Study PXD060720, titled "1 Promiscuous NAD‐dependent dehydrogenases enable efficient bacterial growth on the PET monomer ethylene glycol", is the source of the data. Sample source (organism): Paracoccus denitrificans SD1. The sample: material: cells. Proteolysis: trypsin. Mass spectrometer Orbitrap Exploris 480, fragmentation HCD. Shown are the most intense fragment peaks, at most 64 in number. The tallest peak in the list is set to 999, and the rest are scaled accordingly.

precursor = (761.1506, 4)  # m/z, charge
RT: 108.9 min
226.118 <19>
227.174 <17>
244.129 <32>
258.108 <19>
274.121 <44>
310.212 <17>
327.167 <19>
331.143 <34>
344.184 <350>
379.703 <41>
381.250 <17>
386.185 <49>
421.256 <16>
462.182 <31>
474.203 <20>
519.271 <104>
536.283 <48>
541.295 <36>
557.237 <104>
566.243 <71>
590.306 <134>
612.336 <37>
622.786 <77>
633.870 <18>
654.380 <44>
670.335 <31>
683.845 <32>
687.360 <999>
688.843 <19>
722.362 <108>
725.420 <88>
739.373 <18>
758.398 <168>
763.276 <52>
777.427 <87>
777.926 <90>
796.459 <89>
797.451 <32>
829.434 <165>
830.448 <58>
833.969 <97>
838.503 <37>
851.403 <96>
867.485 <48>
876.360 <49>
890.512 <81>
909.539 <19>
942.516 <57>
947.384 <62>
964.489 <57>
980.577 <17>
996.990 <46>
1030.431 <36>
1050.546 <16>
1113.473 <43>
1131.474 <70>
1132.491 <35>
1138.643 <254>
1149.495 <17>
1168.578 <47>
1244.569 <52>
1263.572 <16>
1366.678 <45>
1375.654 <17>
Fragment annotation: y4 (519.271), y5 (590.306), y6 (687.360), y6(2+) (344.184), y7 (758.398), y7(2+) (379.703), y8 (829.434), y9 (942.516), y11 (1138.643), y12(2+) (633.870), y15(2+) (777.427), y16(2+) (833.969), y17(2+) (890.512), b3 (274.121), b4 (331.143), b5 (462.182), b8 (763.276), b9 (876.360), b12 (1149.495), b14 (1375.654), b21(2+) (1050.546), y6-NH3 (670.335), b11-H2O (1030.431), b12-H2O (1131.474), b13-H2O (1244.569), internal LL (227.174), internal DK (244.129), internal PVL (310.212), internal PVLA (381.250), y15(2+) 13C (777.926)
Rank 1: MAAGMADDLATTLLLATDKPVLAAPAMNVR
How sure: confident
Precursor mass error: -0.9 ppm
Matched intensity: 67%
Measured neutral mass: 3040.573 Da